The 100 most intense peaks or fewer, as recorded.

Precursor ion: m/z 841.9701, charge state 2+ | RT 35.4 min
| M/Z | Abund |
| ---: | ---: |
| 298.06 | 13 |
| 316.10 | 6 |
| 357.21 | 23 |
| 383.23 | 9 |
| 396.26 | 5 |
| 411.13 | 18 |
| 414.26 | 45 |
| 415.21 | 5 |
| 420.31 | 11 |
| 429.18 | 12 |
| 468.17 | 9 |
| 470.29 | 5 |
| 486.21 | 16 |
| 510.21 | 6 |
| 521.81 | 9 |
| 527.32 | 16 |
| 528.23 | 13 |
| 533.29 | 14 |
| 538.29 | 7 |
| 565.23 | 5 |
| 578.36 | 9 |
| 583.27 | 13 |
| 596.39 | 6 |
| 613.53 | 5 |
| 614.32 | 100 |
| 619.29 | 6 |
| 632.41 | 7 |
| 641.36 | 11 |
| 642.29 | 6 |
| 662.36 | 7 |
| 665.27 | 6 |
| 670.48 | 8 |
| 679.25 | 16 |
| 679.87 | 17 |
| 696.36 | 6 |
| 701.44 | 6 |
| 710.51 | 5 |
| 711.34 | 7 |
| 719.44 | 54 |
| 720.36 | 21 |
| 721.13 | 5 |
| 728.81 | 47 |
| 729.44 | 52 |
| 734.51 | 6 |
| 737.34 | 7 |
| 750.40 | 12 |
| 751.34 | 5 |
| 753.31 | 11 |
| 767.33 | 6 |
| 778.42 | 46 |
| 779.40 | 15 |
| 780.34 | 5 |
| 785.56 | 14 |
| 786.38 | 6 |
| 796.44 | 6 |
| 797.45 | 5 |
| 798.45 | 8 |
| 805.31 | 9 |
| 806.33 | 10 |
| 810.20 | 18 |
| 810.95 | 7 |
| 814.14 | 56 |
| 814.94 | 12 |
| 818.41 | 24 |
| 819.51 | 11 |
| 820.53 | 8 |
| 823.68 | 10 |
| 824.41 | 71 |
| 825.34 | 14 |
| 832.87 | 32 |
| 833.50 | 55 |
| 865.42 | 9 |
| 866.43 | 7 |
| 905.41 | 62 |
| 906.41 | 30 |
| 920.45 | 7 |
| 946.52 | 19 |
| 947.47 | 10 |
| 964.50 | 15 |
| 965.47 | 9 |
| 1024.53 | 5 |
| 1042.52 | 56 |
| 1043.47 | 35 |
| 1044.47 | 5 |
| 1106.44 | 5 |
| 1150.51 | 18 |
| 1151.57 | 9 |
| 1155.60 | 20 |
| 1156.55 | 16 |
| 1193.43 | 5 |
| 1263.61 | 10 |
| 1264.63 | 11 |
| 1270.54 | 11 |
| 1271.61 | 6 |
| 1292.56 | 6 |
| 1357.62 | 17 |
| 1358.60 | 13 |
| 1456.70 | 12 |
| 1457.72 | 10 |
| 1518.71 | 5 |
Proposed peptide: IIVSDLHSVGEISSVK
Confidence: very strong
Calculated mass: 1681.9251 Da
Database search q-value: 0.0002
Neutral mass: 1681.926 Da
Residues the ladder does not order: S13-K16
Explained peaks: y9 at 905.41, y10 at 1042.52, y7 at 719.44, y14++ at 728.81, b7 at 778.42, y10 M+1 at 1043.47, precursor-H2O++ at 832.87, y9 M+1 at 906.41, y8 at 818.41, y7 M+1 at 720.36, y11 at 1155.60, b9-H2O at 946.52, b11 at 1150.51, y13 at 1357.62, y11 M+1 at 1156.55, y13++ at 679.25, b7 M+1 at 779.40, b9 at 964.50, y15++ at 785.56, y5 at 533.29, b5 at 528.23, a3 at 298.06, y13 M+1 at 1358.60, y14 at 1456.70, a7 at 750.40, y12 at 1270.54, y8 M+1 at 819.51, y4 at 420.31, b6 at 641.36, b12 at 1263.61, b9-H2O M+1 at 947.47, y14 M+1 at 1457.72, b8 at 865.42, y11++ at 578.36, y10++ at 521.81, b9 M+1 at 965.47, b11 M+1 at 1151.57, y6 at 662.36, y12 M+1 at 1271.61, y3-NH3 at 316.10, y7-H2O at 701.44, b5-H2O at 510.21, b15-H2O at 1518.71, y10-H2O at 1024.53

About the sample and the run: The peptide ions were fragmented by CID; the mass spectrometer was Orbitrap Fusion ETD. Expect fragment mass errors of up to 0.5 m/z. No biological sample was used; the peptides were synthesised.